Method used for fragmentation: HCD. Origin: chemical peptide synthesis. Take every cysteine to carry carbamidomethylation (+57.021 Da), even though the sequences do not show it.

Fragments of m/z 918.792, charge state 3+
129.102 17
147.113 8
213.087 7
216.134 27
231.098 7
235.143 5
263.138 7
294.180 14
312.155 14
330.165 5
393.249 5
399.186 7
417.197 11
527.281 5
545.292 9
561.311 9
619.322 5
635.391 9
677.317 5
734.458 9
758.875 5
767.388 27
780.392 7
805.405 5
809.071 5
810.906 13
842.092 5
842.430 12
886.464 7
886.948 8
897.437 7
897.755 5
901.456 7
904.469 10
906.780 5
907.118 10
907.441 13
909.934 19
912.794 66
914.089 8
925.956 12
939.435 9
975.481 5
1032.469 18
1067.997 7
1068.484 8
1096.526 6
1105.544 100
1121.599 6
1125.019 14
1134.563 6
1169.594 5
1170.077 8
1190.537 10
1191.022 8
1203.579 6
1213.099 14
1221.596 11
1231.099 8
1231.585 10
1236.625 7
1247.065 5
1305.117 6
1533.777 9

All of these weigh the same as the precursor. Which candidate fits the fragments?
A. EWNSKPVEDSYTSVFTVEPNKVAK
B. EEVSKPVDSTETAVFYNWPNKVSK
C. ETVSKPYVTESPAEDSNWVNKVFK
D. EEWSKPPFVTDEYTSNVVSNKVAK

Answer: C
Matches (b and y ions) = 1 for A, 1 for B, 25 for C and 1 for D.

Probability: 0.99
Peak identities: 129.102 [y1-H2O], 147.113 [y1], 213.087 [b2-H2O], 216.134 [internal SK], 231.098 [b2], 235.143 [internal YV-CO], 263.138 [internal YV], 294.180 [y2], 312.155 [b3-H2O], 330.165 [b3], 393.249 [y3], 399.186 [b4-H2O], 417.197 [b4], 527.281 [b5-H2O], 545.292 [b5], 561.311 [y9^2+], 635.391 [y5], 677.317 [internal PYVTES], 734.458 [y6], 758.875 [y13-NH3^2+], 767.388 [y13^2+], 805.405 [b7], 809.071 [y21^3+], 810.906 [y14^2+], 842.092 [y22^3+], 842.430 [y22^3+ 13C], 886.464 [b8-H2O], 904.469 [b8], 912.794 [parent-H2O^3+], 925.956 [y16^2+], 975.481 [y17^2+], 1096.526 [y19-H2O^2+], 1105.544 [y19^2+], 1121.599 [y9], 1134.563 [b10], 1169.594 [y20^2+], 1203.579 [b11-H2O], 1213.099 [y21^2+], 1221.596 [b11], 1231.099 [b22^2+], 1236.625 [y10], 1533.777 [y13]